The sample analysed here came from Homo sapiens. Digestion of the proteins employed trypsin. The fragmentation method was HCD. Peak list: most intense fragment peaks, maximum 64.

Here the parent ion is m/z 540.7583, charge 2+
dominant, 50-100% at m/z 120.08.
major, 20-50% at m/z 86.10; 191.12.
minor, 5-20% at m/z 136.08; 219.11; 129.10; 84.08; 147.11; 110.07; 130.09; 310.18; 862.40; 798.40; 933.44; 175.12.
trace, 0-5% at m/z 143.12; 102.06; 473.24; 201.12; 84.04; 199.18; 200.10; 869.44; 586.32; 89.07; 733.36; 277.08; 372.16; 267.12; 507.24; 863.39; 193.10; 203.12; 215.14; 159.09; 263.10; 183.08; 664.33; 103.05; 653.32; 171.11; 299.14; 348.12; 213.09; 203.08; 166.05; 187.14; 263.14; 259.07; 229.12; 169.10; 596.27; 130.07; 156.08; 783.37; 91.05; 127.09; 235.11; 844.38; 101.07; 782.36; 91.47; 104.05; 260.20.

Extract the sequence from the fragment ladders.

Precursor m/z 540.7583, charge 2+, neutral mass 1079.502 Da.

From the C-terminus, the y series, with water plus one proton (19.018) as its origin:
y1 147.11: +128.09 = K
y2 310.18: +163.07 = Y
y3 473.24: +163.06 = Y
y4 586.32: +113.08 = L/I
y5 733.36: +147.04 = M(+15.99)
y6 862.40: +129.04 = E
y7 933.44: +71.04 = A
The last y ion falls 147.07 short of MH+, which corresponds to F

The sequence assigned to this spectrum is FAEM[Oxidation]LYYK, and its computed mass is 1079.500 Da. These steps cannot tell L from I.

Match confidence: 99%
Peak assignments: 84.04 is E-18 immonium; 84.08 is K-17 immonium; 86.10 is L/I immonium; 102.06 is E immonium; 104.05 is M immonium; 120.08 is F immonium; 129.10 is y1-18; 130.09 is y1-17; 136.08 is Y immonium; 147.11 is y1; 191.12 is a2; 219.11 is b2; 259.07 is int(EM[Oxidation]-18); 277.08 is int(EM[Oxidation]); 310.18 is y2; 348.12 is int(AEM[Oxidation]); 473.24 is y3; 586.32 is y4; 733.36 is y5; 798.40 is y6-64; 844.38 is y6-18; 862.40 is y6; 869.44 is y7-64; 933.44 is y7